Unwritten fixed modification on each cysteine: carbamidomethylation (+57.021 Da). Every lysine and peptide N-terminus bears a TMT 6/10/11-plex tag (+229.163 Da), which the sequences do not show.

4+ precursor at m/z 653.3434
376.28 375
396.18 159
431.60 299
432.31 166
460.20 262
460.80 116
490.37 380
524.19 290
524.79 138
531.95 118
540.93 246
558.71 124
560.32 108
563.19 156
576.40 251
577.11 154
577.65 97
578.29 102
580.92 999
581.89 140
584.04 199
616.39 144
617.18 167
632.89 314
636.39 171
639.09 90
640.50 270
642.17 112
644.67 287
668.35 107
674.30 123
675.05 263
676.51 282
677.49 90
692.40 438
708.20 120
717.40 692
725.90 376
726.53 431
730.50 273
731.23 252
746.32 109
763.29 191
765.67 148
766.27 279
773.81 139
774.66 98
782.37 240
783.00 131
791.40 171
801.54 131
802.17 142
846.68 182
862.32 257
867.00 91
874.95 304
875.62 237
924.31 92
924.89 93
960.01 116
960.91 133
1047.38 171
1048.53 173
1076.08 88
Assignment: GEFIN[Deamidated]AGQIDALAAM[Oxidation]VADSNK (0.90)
Modifications: deamidation on N5 and oxidation on M15; Calculated monoisotopic mass: 2609.3413 Da; Error: +1.2 ppm; Explained intensity: 40%; Bonds covered: 14 of 20; Neutral mass: 2609.344 Da; Order not shown by the fragments: G1-F3, A6-G7, M15-V16, D18-S19
What each peak is: 376.28 y1 | 490.37 y2 | 563.19 b3 | 580.92 b9 2+ | 632.89 y10 2+ | 668.35 y11 2+ | 676.51 b4 | 677.49 b4 iso1 | 692.40 y4 | 725.90 y12 2+ | 730.50 b12 2+ | 763.29 y5 | 782.37 y13 2+ | 791.40 b5 | 801.54 b14 2+ | 846.68 y14 2+ | 862.32 b6 or y6 | 874.95 y15 2+ or b15 2+ | 960.01 b17 2+

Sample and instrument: Species of origin: Paulinella chromatophora. The protease used was trypsin. Setup: Orbitrap Fusion Lumos, CID. MS2 resolution: low (0.5 m/z tolerance).